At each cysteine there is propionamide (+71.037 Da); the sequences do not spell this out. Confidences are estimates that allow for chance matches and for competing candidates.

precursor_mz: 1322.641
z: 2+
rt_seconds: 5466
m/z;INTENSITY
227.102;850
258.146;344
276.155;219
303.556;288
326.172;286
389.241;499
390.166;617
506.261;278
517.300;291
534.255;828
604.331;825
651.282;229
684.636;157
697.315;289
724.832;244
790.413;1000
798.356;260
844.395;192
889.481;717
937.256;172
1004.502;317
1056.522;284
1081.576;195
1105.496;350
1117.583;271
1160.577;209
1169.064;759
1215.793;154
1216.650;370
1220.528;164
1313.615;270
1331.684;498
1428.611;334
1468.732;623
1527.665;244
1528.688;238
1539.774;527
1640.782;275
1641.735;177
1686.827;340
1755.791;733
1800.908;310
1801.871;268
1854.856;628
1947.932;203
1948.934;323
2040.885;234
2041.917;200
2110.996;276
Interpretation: (pyro)-QPVPEYFNFAHDVLDVWSQLEK (almost certain, 99%)
Chemical formula: C125H174N28O36; Calculated mass: 2643.2646 Da; Cleavages seen: 17 of 21; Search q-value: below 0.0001; Measured neutral mass: 2643.267 Da
Annotation: 227.102 int PE | 258.146 y(2)-H2O | 276.155 y(2) | 326.172 int VPE | 389.241 y(3) | 390.166 int PEY | 506.261 a(5) | 517.300 y(4) | 534.255 b(5) | 604.331 y(5) | 697.315 b(6) | 790.413 y(6) | 844.395 b(7) | 889.481 y(7) | 1004.502 y(8) | 1105.496 b(9) | 1117.583 y(9) | 1169.064 y(19)++ | 1216.650 y(10) | 1313.615 b(11) | 1331.684 y(11) | 1428.611 b(12) | 1468.732 y(12) | 1527.665 b(13) | 1539.774 y(13) | 1640.782 b(14) | 1686.827 y(14) | 1755.791 b(15) | 1800.908 y(15) | 1854.856 b(16) | 1947.932 y(16) | 1948.934 y(16) 13C | 2110.996 y(17)

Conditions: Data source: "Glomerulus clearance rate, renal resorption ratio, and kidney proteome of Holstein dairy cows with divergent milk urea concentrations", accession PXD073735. Biological source: Bos taurus. Cleaved with trypsin. Measurements were performed with Q Exactive HF as the instrument.